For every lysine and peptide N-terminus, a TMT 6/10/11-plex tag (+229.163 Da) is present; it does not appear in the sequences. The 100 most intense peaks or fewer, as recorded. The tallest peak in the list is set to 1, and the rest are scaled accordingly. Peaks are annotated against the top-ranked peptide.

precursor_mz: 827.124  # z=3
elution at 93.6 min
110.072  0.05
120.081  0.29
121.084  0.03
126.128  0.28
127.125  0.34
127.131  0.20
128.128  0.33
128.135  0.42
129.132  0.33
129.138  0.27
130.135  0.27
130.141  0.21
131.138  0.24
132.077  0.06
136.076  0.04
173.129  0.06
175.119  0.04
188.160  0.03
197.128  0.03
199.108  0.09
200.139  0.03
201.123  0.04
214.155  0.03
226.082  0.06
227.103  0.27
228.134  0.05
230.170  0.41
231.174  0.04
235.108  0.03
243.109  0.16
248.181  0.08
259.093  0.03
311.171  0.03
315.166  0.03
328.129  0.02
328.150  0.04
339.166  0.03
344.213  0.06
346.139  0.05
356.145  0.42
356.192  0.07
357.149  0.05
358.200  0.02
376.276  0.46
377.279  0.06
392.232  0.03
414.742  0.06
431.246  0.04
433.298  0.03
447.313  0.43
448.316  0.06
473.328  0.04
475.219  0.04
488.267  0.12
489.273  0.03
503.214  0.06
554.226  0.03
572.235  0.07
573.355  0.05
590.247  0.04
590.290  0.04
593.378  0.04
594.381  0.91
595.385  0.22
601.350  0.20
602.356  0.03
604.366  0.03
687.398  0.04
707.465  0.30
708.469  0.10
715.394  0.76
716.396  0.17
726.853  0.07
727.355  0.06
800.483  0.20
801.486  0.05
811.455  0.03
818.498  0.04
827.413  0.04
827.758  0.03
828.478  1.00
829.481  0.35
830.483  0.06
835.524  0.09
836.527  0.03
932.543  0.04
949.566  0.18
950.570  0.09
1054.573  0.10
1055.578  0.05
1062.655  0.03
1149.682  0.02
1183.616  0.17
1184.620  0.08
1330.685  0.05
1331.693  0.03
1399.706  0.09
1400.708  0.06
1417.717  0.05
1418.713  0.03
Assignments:
376.276	y1 +K
447.313	y2 +A
594.381	y3 +F
707.465	y4 +I
835.524	y5 +Q
949.566	y6 +N
1062.655	y7 +I
1149.682	y8 +S
344.213	b1 +N
431.246	b2 +S
488.267	b3 +G
601.350	b4 +I
715.394	b5 +N
1054.573	b8 +LPE
1183.616	b9 +E
1330.685	b10 +F
1417.717	b11 +S
818.498	y5-NH3
932.543	y6-NH3
811.455	b6-NH3
1399.706	b11-H2O
573.355	a4
687.398	a5
173.129	int(SI-CO)
199.108	int(PE-CO)
200.139	int(IN-CO)
201.123	int(SI)
227.103	int(PE)
228.134	int(IN)
235.108	int(FS)
243.109	int(NQ)
259.093	int(EE)
315.166	int(SIN)
356.145	int(PEE)
356.192	int(INQ)
503.214	int(PEEF)
590.247	int(PEEFS)
120.081	immonium F
230.170	whole tag
126.128	reporter
127.125	reporter
127.131	reporter
128.128	reporter
128.135	reporter
129.132	reporter
129.138	reporter
130.135	reporter
130.141	reporter
131.138	reporter
121.084	immonium F isotope
231.174	whole tag isotope
357.149	int(PEE) isotope
377.279	y1 isotope
448.316	y2 isotope
489.273	b3 isotope
595.385	y3 isotope
602.356	b4 isotope
708.469	y4 isotope
716.396	b5 isotope
836.527	y5 isotope
950.570	y6 isotope
1055.578	b8 isotope
1184.620	b9 isotope
1331.693	b10 isotope
1400.708	b11-H2O isotope
1418.713	b11 isotope
Proposed peptides:
1. NSGINLPEEFSINQIFAK | high, 99%
Mods: only the fixed ones
Formula: C107[13C]8H181N25[15N]2O33
Monoisotopic mass: 2478.3524 Da
Share of listed intensity explained: 78%
Bond coverage: 15 of 17
Species: Equus caballus

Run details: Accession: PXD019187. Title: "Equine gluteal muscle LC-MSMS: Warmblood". The sample material stems from Equus caballus. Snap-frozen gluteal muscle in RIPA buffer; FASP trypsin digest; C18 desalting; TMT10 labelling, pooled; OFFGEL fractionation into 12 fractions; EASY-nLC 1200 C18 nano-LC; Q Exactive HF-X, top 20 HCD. The sample: strain: Warmblood; material: gluteus medius muscle; mixed groups: myofibrillar myopathy and control horses in one TMT10 set; extract: RIPA buffer protein extract, tryptic peptides. Protease used: trypsin.